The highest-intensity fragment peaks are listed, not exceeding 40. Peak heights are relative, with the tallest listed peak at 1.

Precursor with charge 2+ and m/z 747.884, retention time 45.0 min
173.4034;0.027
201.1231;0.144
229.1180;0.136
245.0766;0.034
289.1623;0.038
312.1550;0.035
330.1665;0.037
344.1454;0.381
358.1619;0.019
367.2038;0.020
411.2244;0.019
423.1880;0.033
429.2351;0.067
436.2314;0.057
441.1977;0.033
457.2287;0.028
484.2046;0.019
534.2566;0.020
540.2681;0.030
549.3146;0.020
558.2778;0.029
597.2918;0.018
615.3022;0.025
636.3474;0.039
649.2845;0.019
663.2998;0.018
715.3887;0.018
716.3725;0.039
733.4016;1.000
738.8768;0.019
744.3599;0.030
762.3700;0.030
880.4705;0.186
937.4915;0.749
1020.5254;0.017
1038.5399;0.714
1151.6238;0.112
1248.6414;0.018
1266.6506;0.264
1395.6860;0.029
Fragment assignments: 289.1623 = y3 | 436.2314 = y4 | 549.3146 = y5 | 636.3474 = y6 | 733.4016 = y7 | 367.2038 = y7²⁺ | 880.4705 = y8 | 937.4915 = y9 | 1038.5399 = y10 | 1151.6238 = y11 | 1266.6506 = y12 | 1395.6860 = y13 | 229.1180 = b2 | 344.1454 = b3 | 457.2287 = b4 | 558.2778 = b5 | 615.3022 = b6 | 762.3700 = b7 | 715.3887 = y7-H2O | 716.3725 = y7-NH3 | 1020.5254 = y10-H2O | 1248.6414 = y12-H2O | 540.2681 = b5-H2O | 597.2918 = b6-H2O | 744.3599 = b7-H2O | 201.1231 = a2 | 429.2351 = a4 | 738.8768 = prec-H2O²⁺ | 245.0766 = int. ED | 312.1550 = int. DLT-H2O | 330.1665 = int. DLT | 358.1619 = int. EDL
Putative IDs:
#1 VEDLTGFPSLFGGR, near certain, 99%
Molecular formula: C68H103N17O21; Explained intensity: 96%; Cleavages seen: 11 of 13; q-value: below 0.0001; Source protein: Bifunctional purine biosynthesis protein PurH (purH, A0A0D8FSY9); Residues: 47-60; Neutral mass: 1493.753 Da; Residues the ladder does not order: G12-R14

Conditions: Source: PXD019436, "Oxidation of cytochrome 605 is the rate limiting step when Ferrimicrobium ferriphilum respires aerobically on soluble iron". The sample originates from Ferrimicrobium acidiphilum DSM 19497. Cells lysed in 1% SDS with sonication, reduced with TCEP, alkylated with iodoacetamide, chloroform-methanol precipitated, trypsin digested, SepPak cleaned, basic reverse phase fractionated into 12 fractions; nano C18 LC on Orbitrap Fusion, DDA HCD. The sample: strain: DSM 19497; material: cells. Proteolysis was carried out with trypsin. The spectra come from Orbitrap Fusion, and fragmentation was by HCD.